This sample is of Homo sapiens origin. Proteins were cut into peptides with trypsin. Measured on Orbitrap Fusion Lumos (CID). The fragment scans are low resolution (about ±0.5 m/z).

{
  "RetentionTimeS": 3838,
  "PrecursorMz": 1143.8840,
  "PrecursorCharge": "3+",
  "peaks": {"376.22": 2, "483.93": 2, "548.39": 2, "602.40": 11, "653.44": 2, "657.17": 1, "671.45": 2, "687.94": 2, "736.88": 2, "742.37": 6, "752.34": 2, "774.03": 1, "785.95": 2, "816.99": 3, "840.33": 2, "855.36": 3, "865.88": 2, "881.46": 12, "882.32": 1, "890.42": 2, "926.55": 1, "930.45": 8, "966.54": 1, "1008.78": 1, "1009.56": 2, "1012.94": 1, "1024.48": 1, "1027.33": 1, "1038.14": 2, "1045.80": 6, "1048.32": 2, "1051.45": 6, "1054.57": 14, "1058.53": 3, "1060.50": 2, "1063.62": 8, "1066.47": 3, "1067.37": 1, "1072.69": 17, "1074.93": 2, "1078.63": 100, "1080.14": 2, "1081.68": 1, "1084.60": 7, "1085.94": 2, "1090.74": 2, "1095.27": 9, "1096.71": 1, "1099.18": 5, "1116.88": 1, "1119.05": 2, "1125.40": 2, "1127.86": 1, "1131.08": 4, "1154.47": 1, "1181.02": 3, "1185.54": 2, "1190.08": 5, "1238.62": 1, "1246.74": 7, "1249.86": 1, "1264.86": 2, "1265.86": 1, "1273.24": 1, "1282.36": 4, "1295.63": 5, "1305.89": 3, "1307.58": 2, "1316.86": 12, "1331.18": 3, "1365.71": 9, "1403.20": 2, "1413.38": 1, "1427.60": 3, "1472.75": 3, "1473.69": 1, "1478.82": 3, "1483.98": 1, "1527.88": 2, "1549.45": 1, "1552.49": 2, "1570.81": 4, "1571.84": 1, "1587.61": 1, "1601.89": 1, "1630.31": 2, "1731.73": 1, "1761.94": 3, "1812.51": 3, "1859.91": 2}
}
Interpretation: [TMT6plex]-HIK[TMT6plex]EEPLS[Phospho]EEEPC[Carbamidomethyl]TSTAIAS[Phospho]PEK[TMT6plex]
Est. probability: 0.99
Mods: a TMT 6/10/11-plex tag on the N-terminus, a TMT 6/10/11-plex tag on K3, phosphorylation on S8, carbamidomethylation on C13, phosphorylation on S20 and a TMT 6/10/11-plex tag on K23
Chemical formula: C133[13C]12H238N31[15N]3O54P2S
Monoisotopic mass: 3428.6432 Da
Matched intensity: 49%
Backbone bonds with an ion: 6 of 22
Protein's organism: Homo sapiens
Precursor neutral mass: 3428.630 Da
Stretches of unproven order: H1-E5, P6-L7, S8-E11, P12-A19, P21-E22
What each peak is: 602.40 [y3], 1570.81 [y12], 548.39 [b5^2], 1305.89 [b7], 1331.18 [b19^2], 1527.88 [b22^2], 742.37 [y5-H3PO4], 1119.05 [y18-H3PO4^2], 1078.63 [b5-NH3], 687.94 [b8-H3PO4^2], 816.99 [b10-H3PO4^2], 1761.94 [b11-H3PO4], 881.46 [b11-H3PO4^2], 1060.50 [b14-H3PO4^2], 1190.08 [b17-H3PO4^2], 1246.74 [b18-H3PO4^2], 1282.36 [b19-H3PO4^2], 1365.71 [b20-H3PO4^2], 1478.82 [b22-H3PO4^2], 1571.84 [y12 13C]